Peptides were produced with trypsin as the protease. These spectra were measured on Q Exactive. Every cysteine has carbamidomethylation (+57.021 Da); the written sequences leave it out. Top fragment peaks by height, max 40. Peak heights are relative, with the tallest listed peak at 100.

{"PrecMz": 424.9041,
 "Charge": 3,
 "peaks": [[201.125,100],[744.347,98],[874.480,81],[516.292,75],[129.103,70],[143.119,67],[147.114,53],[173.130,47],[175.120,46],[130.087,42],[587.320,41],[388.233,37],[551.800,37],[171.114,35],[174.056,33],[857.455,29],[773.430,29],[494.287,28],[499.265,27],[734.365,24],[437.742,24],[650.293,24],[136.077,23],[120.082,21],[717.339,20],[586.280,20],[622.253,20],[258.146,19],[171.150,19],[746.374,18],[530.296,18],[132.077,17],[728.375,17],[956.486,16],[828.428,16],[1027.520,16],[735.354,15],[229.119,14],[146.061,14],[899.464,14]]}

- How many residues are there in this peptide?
  12 residues in total.

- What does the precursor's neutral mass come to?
  The calculation (m/z − 1.00728) × 3 returns 1271.690 Da.

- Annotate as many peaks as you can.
  129.103 -> y1-H2O, 130.087 -> y1-NH3, 143.119 -> a2, 147.114 -> y1, 171.114 -> b2, 258.146 -> a3, 437.742 -> y8++, 494.287 -> y9++, 530.296 -> y5, 551.800 -> y10++, 587.320 -> y11++, 773.430 -> y7, 857.455 -> y8-NH3, 874.480 -> y8

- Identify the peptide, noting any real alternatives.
  VADITSRPSAQK [0.99]

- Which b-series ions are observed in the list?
  b2.